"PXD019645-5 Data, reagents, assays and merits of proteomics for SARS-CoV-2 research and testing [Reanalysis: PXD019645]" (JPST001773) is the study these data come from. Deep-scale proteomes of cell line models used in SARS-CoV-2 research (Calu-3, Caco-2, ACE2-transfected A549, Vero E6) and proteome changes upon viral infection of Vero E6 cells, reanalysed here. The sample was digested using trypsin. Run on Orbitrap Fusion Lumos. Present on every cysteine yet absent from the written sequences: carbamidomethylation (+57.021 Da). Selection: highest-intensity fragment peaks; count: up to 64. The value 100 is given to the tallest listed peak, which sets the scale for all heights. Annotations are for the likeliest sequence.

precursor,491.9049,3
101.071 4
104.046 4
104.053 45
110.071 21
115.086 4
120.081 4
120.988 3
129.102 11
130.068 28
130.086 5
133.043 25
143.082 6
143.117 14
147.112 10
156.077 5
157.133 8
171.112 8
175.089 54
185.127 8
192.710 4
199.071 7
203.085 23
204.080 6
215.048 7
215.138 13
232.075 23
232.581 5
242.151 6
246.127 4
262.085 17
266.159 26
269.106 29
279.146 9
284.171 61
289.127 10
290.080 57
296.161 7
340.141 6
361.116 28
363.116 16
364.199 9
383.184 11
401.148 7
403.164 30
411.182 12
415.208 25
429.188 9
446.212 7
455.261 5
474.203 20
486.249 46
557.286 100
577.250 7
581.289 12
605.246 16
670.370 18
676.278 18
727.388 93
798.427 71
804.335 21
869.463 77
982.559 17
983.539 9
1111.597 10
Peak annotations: y1 +K at 147.112 | y2 +H at 284.171 | y3 +M at 415.208 | y4 +A at 486.249 | y5 +A at 557.286 | y5++ at 279.146 | y6 +L at 670.370 | y7 +G at 727.388 | y7++ at 364.199 | y8 +A at 798.427 | y9 +A at 869.463 | y10 +I at 982.559 | y11 +E at 1111.597 | b2 +MA at 203.085 | b3 +C at 363.116 | b5 +EI at 605.246 | b6 +A at 676.278 | b8 +AG at 804.335 | y1-H2O at 129.102 | y1-NH3 at 130.086 | y2-H2O at 266.159 | a2 at 175.089 | a5 at 577.250 | int(AA-CO) at 115.086 | int(AA) at 143.082 | int(GL-CO) at 143.117 | int(IA-CO) at 157.133 | int(GL) at 171.112 | int(IA) at 185.127 | int(AC-CO) at 204.080 | int(AC) at 232.075 | int(AGL) at 242.151 | int(CE-CO) at 262.085 | int(MH) at 269.106 | int(CE) at 290.080 | int(AMH) at 340.141 | int(ACE) at 361.116 | int(CEI) at 403.164 | int(AAMH) at 411.182 | int(ACEI) at 474.203 | immonium M at 104.053 | immonium H at 110.071 | immonium C(cam) at 133.043
Possible sequences:
1) MACEIAAGLAAMHK: 99%
Mods: only the fixed ones
Formula: C61H104N18O18S3
Calculated mass: 1472.6938 Da